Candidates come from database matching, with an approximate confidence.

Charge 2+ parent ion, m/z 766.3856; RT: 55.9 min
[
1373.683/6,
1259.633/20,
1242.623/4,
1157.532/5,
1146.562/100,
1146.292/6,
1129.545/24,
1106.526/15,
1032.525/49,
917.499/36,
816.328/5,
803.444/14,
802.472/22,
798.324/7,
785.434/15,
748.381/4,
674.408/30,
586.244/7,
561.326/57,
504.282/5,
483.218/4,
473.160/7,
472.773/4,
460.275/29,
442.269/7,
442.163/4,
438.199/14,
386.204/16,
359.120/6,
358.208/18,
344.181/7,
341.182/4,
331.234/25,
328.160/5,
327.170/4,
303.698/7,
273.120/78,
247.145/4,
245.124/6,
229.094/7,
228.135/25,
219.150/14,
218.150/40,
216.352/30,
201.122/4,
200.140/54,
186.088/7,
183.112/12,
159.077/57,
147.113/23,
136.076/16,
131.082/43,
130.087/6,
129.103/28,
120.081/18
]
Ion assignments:
  129.103 y1-18
  130.087 y1-17
  131.082 a2
  147.113 y1
  159.077 b2
  186.088 internal AN
  200.140 y2-18
  201.122 y2-17
  218.150 y2
  228.135 internal NL
  245.124 a3
  273.120 b3
  331.234 y3
  344.181 internal ITE
  358.208 a4
  359.120 internal DDQ
  386.204 b4
  442.269 y4-18
  460.275 y4
  473.160 internal NDDQ
  483.218 b5-17
  561.326 y5
  674.408 y6
  785.434 y7-17
  802.472 y7
  917.499 y8
  1032.525 y9
  1129.545 y10-17
  1146.562 y10
  1242.623 y11-17
  1259.633 y11
  1373.683 y12
Proposed peptide: SANLNDDQITELAK
Match probability: 99%
Close rivals: none close
PTMs: none
Elemental formula: C63H106N18O26
Theoretical neutral mass: 1530.7526 Da
Precursor error: +2.7 ppm
Intensity explained: 80%
Bonds covered: 12 of 13
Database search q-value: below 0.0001
Order not shown by the fragments: S1-A2

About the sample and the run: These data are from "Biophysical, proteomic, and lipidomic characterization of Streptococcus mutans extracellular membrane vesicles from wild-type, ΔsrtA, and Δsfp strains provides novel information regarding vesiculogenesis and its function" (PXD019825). Sample organism: Streptococcus mutans serotype C. The sample: material: cytoplasmic membrane; medium: Terleckyj defined medium; genotype: srtA deletion. Digestion was done with trypsin. Measured on Q Exactive HF.